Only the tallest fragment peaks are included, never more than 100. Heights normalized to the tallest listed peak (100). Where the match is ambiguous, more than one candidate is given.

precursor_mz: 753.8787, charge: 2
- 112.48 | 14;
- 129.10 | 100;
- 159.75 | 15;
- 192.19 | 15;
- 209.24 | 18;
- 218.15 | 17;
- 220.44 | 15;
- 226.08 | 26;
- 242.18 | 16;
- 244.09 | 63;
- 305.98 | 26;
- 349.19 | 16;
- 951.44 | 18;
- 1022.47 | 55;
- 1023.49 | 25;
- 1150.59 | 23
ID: ENIKASTEVGEMAK (90%)
Modified residues: none | Monoisotopic mass: 1505.7396 Da | Bond coverage: 6 of 13 | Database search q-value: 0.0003 | Organism: Homo sapiens | Residues the ladder does not order: E1-N2, S6-E11, A13-K14
Interpreted peaks: 129.10: y1-H2O, 244.09: b2, 1022.47: y10, 226.08: b2-H2O, 1150.59: y11, 951.44: y9, 218.15: y2, 349.19: y3, 242.18: internal IK

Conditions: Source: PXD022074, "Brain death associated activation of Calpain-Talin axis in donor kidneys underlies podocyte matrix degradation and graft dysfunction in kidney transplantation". Species: Homo sapiens. Recorded for this sample: run type: fraction series; material: kidney cortex biopsy, pooled; fraction: gel slice 18. Protein cleavage by trypsin. Spectrometer: Q Exactive HF.